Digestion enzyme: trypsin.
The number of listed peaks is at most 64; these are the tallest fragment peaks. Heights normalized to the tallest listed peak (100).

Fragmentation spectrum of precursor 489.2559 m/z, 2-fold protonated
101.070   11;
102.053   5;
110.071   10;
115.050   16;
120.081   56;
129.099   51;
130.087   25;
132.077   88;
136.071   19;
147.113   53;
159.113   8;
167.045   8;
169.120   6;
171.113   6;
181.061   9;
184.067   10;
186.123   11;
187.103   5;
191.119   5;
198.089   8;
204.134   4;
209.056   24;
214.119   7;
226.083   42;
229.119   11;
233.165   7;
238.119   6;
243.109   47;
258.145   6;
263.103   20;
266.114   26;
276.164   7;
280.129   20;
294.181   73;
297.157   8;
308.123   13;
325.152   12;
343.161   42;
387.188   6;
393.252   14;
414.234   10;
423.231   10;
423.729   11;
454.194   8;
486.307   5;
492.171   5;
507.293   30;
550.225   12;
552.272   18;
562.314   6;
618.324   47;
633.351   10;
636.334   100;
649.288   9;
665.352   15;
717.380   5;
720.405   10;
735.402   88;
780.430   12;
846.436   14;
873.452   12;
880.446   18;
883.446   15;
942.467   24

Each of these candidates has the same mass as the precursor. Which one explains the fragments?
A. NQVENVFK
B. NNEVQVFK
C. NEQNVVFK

A, peptide NQVENVFK. Tally of matched b and y ions: 7 for A, 3 for B and 3 for C.

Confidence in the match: very high
Peak labels: 101.070 = Imm-Q, 120.081 = Imm-F, 130.087 = y1-NH3, 147.113 = y1, 186.123 = internal-NV-CO, 214.119 = internal-NV, 226.083 = b2-NH3, 229.119 = internal-VE, 243.109 = b2, 294.181 = y2, 325.152 = b3-NH3, 343.161 = internal-VEN, 393.252 = y3, 423.231 = y7-H2O²⁺, 423.729 = y7-H2O²⁺+i, 454.194 = b4-NH3, 507.293 = y4, 618.324 = y5-H2O, 636.334 = y5, 735.402 = y6, 846.436 = y7-NH3